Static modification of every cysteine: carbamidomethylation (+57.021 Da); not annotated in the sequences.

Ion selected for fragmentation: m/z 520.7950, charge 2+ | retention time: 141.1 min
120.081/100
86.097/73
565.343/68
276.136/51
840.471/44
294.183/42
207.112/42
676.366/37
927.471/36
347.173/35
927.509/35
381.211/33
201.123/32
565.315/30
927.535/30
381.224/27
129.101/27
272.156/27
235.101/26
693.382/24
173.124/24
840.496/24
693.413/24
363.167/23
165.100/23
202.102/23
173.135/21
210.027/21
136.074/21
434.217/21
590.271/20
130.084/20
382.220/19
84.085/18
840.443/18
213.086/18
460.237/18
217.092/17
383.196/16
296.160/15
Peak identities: imm(L/I) = 86.097, imm(F) = 120.081, y1-H2O = 129.101, y1-NH3 = 130.084, a2 = 173.124, b2 = 201.123, int. FQ = 276.136, y2 = 294.183, int. FQA = 347.173, int. SFQ = 363.167, y3 = 381.211, y5 = 565.343, y6-NH3 = 676.366, y6 = 693.382, y7 = 840.471, y8 = 927.509
Suggested sequence: LSFQALSFK [firm, 99%]
PTMs: none
Elemental formula: C50H77N11O13
Matched intensity: 55%
From protein: ZP domain-containing protein (XELAEV_18007399mg, A0A974E2A1)
Position in protein: 239-247
Neutral mass: 1039.575 Da
Residues whose order the peaks leave open: A5-L6, F8-K9

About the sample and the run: Organism of origin: Xenopus laevis. Proteins were subjected to digestion with trypsin.